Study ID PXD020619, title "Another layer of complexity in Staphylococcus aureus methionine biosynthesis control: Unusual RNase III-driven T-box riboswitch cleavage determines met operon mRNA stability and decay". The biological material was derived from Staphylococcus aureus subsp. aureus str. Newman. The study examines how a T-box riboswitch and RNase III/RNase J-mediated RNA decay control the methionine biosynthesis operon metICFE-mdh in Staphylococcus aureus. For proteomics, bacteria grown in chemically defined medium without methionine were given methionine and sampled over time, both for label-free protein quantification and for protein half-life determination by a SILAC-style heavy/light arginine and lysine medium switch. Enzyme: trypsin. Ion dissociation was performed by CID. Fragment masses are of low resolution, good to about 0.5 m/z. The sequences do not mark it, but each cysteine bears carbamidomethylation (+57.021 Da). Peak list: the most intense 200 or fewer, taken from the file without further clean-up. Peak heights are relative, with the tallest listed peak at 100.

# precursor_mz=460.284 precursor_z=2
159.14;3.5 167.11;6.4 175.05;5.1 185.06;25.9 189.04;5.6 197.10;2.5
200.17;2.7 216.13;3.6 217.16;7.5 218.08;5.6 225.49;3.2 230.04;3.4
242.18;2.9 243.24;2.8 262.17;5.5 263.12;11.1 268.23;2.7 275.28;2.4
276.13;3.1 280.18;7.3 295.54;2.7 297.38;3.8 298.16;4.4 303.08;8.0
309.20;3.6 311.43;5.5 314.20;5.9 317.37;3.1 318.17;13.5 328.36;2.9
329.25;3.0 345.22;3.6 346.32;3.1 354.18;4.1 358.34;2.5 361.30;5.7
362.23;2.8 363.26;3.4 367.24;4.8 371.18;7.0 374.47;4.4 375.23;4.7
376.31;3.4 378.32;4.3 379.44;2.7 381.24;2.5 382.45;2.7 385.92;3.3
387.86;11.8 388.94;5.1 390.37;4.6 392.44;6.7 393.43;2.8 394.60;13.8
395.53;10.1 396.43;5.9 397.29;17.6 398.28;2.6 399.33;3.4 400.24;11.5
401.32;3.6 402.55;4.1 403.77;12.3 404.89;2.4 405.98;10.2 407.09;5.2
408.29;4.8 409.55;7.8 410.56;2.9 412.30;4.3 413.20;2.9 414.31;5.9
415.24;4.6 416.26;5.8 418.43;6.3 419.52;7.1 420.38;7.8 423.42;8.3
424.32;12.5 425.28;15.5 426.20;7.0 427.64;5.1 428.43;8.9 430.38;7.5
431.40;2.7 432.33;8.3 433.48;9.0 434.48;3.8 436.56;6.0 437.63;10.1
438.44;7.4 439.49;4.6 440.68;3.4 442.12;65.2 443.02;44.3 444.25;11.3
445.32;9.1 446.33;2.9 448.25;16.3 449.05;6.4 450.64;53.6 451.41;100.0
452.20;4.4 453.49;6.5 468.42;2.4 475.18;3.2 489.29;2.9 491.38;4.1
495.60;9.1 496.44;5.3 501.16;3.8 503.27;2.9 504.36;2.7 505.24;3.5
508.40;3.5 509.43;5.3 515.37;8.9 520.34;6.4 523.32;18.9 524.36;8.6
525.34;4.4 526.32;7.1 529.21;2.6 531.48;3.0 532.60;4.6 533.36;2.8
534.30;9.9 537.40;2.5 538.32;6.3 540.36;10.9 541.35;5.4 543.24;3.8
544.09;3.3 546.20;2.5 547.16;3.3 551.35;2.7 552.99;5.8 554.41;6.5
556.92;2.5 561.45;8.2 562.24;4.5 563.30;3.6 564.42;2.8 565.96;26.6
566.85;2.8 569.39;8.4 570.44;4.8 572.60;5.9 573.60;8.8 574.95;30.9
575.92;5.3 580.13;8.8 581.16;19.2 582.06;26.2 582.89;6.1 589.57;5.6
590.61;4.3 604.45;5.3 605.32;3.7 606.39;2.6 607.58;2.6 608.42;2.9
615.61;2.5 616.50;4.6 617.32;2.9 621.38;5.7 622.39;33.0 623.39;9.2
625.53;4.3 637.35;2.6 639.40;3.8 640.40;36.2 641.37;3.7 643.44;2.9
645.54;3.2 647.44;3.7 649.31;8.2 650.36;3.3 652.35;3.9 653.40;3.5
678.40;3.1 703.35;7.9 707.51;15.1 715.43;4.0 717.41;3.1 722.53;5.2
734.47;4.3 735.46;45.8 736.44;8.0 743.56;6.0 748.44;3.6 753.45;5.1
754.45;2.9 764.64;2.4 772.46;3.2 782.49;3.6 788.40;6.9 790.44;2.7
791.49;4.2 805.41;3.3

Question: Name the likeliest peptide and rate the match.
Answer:
1) IR(+10)NEVIR(+10): 99%

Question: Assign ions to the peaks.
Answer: y1 185.06, b2-NH3 263.12, y3 397.29, y3 isotope 398.28, y6++ 403.77, precursor-H2O++ 451.41, b4 523.32, b4 isotope 524.36, y4 526.32, b5 622.39, y5 640.40, y5 isotope 641.37, a6 707.51, b6 735.46, b6 isotope 736.44

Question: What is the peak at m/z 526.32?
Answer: The peak at m/z 526.32 comes from y4, that is, the last 4 residues (EVIR), charge 1+.

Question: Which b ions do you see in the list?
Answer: b4, b5 and b6.

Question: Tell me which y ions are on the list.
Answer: y1, y3, y4, y5 and y6.

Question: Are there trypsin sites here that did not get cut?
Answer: Missed cleavages: none.